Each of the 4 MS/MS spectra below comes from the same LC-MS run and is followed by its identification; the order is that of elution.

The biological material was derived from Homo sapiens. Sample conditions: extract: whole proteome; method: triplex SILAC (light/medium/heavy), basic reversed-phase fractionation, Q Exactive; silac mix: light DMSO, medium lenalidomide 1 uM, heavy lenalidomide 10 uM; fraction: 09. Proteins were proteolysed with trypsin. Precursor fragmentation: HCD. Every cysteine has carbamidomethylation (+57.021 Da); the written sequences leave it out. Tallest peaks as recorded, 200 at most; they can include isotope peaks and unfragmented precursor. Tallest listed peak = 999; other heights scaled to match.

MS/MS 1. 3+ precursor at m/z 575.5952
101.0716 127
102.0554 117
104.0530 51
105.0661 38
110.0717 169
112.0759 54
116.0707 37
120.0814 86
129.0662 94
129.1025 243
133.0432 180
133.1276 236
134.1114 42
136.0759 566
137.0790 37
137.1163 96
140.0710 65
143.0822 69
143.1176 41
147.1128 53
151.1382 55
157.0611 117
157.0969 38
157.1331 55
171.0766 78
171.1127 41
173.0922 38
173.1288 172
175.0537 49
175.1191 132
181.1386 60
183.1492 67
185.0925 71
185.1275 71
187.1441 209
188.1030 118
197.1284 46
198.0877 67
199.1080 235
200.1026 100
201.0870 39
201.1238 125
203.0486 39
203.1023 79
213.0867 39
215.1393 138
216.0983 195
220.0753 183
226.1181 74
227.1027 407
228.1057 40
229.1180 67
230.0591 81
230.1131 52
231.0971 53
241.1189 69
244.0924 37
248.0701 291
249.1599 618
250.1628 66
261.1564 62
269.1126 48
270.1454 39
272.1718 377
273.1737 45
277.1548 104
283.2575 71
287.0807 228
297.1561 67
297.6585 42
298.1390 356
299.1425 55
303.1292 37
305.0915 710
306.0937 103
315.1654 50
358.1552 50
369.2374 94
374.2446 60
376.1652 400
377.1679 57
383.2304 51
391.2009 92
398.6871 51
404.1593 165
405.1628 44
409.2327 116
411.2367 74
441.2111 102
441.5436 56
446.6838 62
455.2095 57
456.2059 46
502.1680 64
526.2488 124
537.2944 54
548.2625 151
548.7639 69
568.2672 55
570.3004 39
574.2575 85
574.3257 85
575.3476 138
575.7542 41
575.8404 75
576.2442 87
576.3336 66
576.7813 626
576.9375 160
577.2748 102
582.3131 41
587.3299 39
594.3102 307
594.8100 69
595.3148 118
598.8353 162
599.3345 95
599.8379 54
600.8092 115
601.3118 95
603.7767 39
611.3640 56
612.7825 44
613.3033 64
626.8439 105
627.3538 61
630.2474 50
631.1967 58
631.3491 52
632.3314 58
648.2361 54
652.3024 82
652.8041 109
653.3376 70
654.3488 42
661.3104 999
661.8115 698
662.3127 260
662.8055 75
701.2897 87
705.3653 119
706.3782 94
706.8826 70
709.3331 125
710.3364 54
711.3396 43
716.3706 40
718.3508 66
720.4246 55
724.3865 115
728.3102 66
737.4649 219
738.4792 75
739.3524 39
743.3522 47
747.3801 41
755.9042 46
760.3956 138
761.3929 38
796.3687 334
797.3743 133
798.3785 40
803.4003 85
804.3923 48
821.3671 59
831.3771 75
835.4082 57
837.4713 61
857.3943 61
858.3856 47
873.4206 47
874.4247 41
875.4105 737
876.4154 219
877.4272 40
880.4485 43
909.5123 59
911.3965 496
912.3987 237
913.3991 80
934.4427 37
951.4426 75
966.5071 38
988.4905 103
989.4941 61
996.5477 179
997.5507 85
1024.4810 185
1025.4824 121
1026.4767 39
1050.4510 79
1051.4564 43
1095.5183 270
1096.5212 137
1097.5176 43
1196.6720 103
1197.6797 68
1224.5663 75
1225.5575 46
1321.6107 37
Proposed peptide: CSGVPEALDSDGQHPR (high, 99%)
Bond coverage: 14 of 15; Organism: Homo sapiens
Ions assigned:
101.0716: imm(Q)
102.0554: imm(E)
110.0717: imm(H)
133.0432: a1
175.1191: y1
220.0753: a2
230.0591: b2-H2O
248.0701: b2
272.1718: y2
273.1737: y2 iso1
287.0807: b3-H2O
298.1390: internal-PEA
299.1425: internal-PEA iso1
305.0915: b3
306.0937: b3 iso1
376.1652: a4
377.1679: a4 iso1
398.6871: y7²⁺
404.1593: b4
405.1628: b4 iso1
409.2327: y3
456.2059: y8²⁺
526.2488: internal-PEALD
537.2944: y4
548.2625: y10²⁺
548.7639: y10²⁺ iso1
594.3102: y5
595.3148: y5 iso1
603.7767: y11-H2O²⁺
612.7825: y11²⁺
652.3024: y12-H2O²⁺
652.8041: y12-H2O²⁺ iso1
661.3104: y12²⁺
661.8115: y12²⁺ iso1
662.3127: y12²⁺ iso2
701.2897: b7
709.3331: y6
710.3364: y6 iso1
711.3396: y6 iso2
739.3524: y14²⁺
796.3687: y7
797.3743: y7 iso1
798.3785: y7 iso2
911.3965: y8
912.3987: y8 iso1
913.3991: y8 iso2
1024.4810: y9
1025.4824: y9 iso1
1026.4767: y9 iso2
1095.5183: y10
1096.5212: y10 iso1
1097.5176: y10 iso2
1224.5663: y11
1321.6107: y12

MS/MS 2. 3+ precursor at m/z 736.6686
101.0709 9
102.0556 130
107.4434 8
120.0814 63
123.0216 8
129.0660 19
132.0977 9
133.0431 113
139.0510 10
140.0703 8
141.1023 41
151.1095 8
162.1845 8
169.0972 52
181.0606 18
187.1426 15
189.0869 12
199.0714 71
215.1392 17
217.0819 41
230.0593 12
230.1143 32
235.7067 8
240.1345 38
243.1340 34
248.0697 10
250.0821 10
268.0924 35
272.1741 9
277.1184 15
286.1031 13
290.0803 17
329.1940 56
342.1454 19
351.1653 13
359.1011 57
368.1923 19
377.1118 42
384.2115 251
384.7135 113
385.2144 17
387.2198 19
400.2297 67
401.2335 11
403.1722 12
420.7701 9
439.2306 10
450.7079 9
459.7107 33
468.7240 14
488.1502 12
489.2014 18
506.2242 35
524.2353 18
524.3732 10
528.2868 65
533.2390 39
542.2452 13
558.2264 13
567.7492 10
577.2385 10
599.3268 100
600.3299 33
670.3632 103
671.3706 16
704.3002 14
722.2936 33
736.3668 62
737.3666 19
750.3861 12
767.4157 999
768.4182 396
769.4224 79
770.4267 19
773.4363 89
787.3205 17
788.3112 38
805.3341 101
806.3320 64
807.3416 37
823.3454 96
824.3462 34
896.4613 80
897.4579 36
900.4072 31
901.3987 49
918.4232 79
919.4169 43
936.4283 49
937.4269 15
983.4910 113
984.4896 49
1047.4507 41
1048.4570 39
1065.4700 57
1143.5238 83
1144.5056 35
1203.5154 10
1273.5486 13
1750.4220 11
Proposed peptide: QTFESETLECSEPAAQAGPR (high, 99%)
Bond coverage: 15 of 19; Organism: Homo sapiens
Ions assigned:
101.0709: a1
102.0556: imm(E)
120.0814: imm(F)
129.0660: internal-AG
133.0431: imm(C(cam))
141.1023: internal-PA-CO
169.0972: internal-PA
187.1426: internal-TL-CO
189.0869: internal-ES-CO
199.0714: internal-ES-H2O
215.1392: internal-TL
217.0819: internal-ES
230.0593: internal-CS-H2O
230.1143: b2
240.1345: internal-PAA
243.1340: internal-LE
248.0697: internal-CS
272.1741: y2
277.1184: internal-FE
290.0803: internal-EC
329.1940: y3
359.1011: internal-ECS-H2O
368.1923: internal-PAAQ
377.1118: internal-ECS
384.2115: y8²⁺
384.7135: y8²⁺ iso1
385.2144: y8²⁺ iso2
400.2297: y4
401.2335: y4 iso1
439.2306: internal-PAAQA
489.2014: b4-NH3
506.2242: b4
528.2868: y5
599.3268: y6
600.3299: y6 iso1
670.3632: y7
671.3706: y7 iso1
722.2936: b6
750.3861: y8-NH3
767.4157: y8
768.4182: y8 iso1
769.4224: y8 iso2
770.4267: y8 iso3
805.3341: b7-H2O
806.3320: b7-H2O iso1
807.3416: b7-H2O iso2
823.3454: b7
824.3462: b7 iso1
896.4613: y9
897.4579: y9 iso1
918.4232: b8-H2O
936.4283: b8
937.4269: b8 iso1
983.4910: y10
984.4896: y10 iso1
1047.4507: b9-H2O
1048.4570: b9-H2O iso1
1065.4700: b9
1143.5238: y11

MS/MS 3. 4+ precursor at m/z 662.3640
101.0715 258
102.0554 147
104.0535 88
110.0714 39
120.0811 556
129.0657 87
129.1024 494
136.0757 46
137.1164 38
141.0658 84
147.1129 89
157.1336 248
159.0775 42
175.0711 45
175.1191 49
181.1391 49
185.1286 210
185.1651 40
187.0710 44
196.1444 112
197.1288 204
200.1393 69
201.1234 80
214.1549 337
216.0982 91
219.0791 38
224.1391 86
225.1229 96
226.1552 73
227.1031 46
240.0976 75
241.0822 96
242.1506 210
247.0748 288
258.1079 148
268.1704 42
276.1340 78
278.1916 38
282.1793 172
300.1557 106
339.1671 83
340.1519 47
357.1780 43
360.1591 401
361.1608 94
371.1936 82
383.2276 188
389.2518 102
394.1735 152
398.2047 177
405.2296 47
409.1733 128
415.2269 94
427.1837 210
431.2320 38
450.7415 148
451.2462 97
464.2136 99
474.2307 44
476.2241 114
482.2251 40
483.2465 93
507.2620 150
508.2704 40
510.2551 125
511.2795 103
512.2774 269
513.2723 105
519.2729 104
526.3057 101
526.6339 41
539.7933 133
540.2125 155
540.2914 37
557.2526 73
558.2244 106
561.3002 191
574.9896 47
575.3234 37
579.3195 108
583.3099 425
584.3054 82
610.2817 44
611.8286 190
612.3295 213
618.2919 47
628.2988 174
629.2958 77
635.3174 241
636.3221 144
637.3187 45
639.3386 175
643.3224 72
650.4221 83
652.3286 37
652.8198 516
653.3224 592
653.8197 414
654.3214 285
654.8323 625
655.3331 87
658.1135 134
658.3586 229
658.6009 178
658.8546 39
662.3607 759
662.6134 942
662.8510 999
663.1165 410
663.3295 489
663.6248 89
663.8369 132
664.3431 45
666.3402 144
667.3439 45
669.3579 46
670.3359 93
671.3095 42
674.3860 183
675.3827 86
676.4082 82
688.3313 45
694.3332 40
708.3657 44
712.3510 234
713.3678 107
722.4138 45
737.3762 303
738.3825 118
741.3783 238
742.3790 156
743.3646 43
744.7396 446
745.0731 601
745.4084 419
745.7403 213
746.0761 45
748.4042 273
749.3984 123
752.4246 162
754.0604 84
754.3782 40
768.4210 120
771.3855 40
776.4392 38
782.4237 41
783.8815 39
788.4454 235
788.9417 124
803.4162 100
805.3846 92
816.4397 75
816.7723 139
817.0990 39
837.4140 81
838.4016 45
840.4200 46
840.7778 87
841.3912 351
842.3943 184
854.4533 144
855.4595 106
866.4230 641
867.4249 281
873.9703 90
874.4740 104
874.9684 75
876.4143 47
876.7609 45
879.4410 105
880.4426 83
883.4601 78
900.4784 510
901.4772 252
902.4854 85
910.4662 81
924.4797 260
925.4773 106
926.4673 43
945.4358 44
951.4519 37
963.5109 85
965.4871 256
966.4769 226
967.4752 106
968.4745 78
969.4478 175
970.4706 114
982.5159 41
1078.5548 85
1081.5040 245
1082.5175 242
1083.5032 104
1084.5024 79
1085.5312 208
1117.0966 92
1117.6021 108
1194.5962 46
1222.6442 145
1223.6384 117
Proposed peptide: KASQPPLSDFPKKPPQPELGDLTR (fairly high, 90%)
Bond coverage: 14 of 23; Organism: Homo sapiens
Ions assigned:
101.0715: imm(Q)
102.0554: imm(E)
120.0811: imm(F)
175.1191: y1
200.1393: b2
300.1557: internal-ELG
389.2518: y3
398.2047: b4-NH3
405.2296: b8²⁺
415.2269: b4
450.7415: y8²⁺
451.2462: y8²⁺ iso1
510.2551: internal-PPLSD
512.2774: b5
561.3002: y5
574.9896: y15³⁺
575.3234: y15³⁺ iso1
611.8286: y11²⁺
612.3295: y11²⁺ iso1
658.1135: parent-NH3⁴⁺
658.3586: b18³⁺
662.3607: parent⁴⁺
662.6134: parent⁴⁺ iso1
674.3860: y6
722.4138: b7
744.7396: y20³⁺
745.0731: y20³⁺ iso1
745.4084: y20³⁺ iso2
745.7403: y20³⁺ iso3
752.4246: b14-H2O²⁺
788.4454: y14²⁺
788.9417: y14²⁺ iso1
803.4162: y7
816.4397: y22³⁺
816.7723: y22³⁺ iso1
873.9703: b16²⁺
874.4740: b16²⁺ iso1
874.9684: b16²⁺ iso2
883.4601: y8-NH3
900.4784: y8
901.4772: y8 iso1
902.4854: y8 iso2
924.4797: b9
925.4773: b9 iso1
1222.6442: y11
1223.6384: y11 iso1

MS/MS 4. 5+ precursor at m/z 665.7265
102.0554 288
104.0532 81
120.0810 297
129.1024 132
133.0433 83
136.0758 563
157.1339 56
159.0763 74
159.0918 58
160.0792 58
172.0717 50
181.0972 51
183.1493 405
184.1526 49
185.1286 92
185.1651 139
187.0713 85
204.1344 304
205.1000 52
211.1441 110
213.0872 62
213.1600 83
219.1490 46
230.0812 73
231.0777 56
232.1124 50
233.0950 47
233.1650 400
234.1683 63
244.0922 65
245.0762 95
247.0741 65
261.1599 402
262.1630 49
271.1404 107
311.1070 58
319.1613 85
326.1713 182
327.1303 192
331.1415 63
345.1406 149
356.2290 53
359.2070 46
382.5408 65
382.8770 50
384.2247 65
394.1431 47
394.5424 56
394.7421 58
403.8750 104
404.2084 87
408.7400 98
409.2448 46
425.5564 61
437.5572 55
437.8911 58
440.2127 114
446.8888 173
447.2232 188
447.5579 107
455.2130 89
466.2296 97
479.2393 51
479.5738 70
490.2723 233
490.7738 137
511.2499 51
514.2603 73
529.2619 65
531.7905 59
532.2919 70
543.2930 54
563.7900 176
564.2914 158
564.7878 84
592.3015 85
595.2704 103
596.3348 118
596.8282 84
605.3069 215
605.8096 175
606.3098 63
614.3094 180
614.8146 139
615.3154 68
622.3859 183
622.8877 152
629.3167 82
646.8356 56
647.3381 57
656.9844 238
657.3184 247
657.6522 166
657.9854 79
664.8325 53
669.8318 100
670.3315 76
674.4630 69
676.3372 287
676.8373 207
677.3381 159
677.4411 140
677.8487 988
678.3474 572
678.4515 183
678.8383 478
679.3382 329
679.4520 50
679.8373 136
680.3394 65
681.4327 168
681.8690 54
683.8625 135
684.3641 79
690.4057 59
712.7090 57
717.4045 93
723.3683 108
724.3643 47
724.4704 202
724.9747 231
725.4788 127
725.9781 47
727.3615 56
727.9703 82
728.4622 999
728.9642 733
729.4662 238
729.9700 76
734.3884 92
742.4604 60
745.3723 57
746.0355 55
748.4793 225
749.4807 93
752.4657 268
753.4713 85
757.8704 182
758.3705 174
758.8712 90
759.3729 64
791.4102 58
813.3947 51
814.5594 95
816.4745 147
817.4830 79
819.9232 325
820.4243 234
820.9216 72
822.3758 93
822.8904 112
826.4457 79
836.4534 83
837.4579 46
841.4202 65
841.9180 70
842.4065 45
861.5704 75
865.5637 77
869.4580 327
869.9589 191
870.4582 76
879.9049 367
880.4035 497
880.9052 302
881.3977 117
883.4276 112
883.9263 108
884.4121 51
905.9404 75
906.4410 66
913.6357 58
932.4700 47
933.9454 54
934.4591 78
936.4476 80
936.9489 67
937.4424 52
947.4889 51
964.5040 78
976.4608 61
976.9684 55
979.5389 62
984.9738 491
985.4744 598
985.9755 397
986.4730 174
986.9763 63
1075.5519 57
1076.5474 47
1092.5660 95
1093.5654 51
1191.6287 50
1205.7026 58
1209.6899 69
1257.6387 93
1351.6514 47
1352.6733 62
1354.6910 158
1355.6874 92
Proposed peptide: KRGFEVVYM[+15.9949]TEPIDEYCVQQLKEFDGK (high, 99%)
Bond coverage: 20 of 26; Organism: Homo sapiens
Ions assigned:
102.0554: imm(E)
104.0532: imm(M)
120.0810: imm(F)
129.1024: y1-H2O
133.0433: imm(C(cam))
136.0758: imm(Y)
204.1344: y2
319.1613: y3
326.1713: internal-PID
359.2070: b6²⁺
408.7400: b7²⁺
409.2448: b7²⁺ iso1
455.2130: internal-EPID
466.2296: y4
490.2723: b8²⁺
490.7738: b8²⁺ iso1
563.7900: b9²⁺
564.2914: b9²⁺ iso1
564.7878: b9²⁺ iso2
595.2704: y5
605.3069: b10-H2O²⁺
605.8096: b10-H2O²⁺ iso1
606.3098: b10-H2O²⁺ iso2
614.3094: b10²⁺
614.8146: b10²⁺ iso1
615.3154: b10²⁺ iso2
656.9844: y16³⁺
657.3184: y16³⁺ iso1
657.6522: y16³⁺ iso2
657.9854: y16³⁺ iso3
669.8318: b11-H2O²⁺
670.3315: b11-H2O²⁺ iso1
676.3372: y11²⁺
676.8373: y11²⁺ iso1
677.3381: y11²⁺ iso2
678.8383: b11²⁺
679.3382: b11²⁺ iso1
679.8373: b11²⁺ iso2
680.3394: b11²⁺ iso3
717.4045: b6
723.3683: y6
727.3615: b12²⁺
757.8704: y12²⁺
758.3705: y12²⁺ iso1
758.8712: y12²⁺ iso2
759.3729: y12²⁺ iso3
816.4745: b7
817.4830: b7 iso1
836.4534: y7
837.4579: y7 iso1
841.4202: b14²⁺
841.9180: b14²⁺ iso1
879.9049: y14²⁺
880.4035: y14²⁺ iso1
880.9052: y14²⁺ iso2
905.9404: b15²⁺
906.4410: b15²⁺ iso1
936.4476: y15²⁺
936.9489: y15²⁺ iso1
937.4424: y15²⁺ iso2
947.4889: y8-NH3
964.5040: y8
976.4608: y16-NH3²⁺
976.9684: y16-NH3²⁺ iso1
979.5389: b8
984.9738: y16²⁺
985.4744: y16²⁺ iso1
985.9755: y16²⁺ iso2
986.4730: y16²⁺ iso3
1075.5519: y9-NH3
1076.5474: y9-NH3 iso1
1092.5660: y9
1093.5654: y9 iso1
1191.6287: y10